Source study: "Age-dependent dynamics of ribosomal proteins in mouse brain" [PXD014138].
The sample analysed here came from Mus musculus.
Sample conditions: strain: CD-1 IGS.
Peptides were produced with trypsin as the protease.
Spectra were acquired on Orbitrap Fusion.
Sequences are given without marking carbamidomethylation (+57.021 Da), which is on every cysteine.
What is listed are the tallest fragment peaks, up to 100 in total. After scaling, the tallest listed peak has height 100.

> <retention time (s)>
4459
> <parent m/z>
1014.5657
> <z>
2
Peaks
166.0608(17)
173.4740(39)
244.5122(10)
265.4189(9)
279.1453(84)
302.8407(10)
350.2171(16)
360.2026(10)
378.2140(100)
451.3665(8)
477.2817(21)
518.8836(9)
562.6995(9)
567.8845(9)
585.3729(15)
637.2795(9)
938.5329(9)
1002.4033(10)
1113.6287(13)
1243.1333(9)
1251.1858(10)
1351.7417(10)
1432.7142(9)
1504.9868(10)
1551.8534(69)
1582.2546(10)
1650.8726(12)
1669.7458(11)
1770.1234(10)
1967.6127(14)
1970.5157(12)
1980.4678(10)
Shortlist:
* [Formyl]-HLVVPNVQTGQLEPLLSR 40%
Neutral mass: 2027.117 Da
Labelled peaks:
mz,ion
585.3729,y5
1113.6287,y10
1551.8534,y14
166.0608,b1
279.1453,b2
378.2140,b3
477.2817,b4
938.5329,y8-NH3
360.2026,b3-H2O
350.2171,a3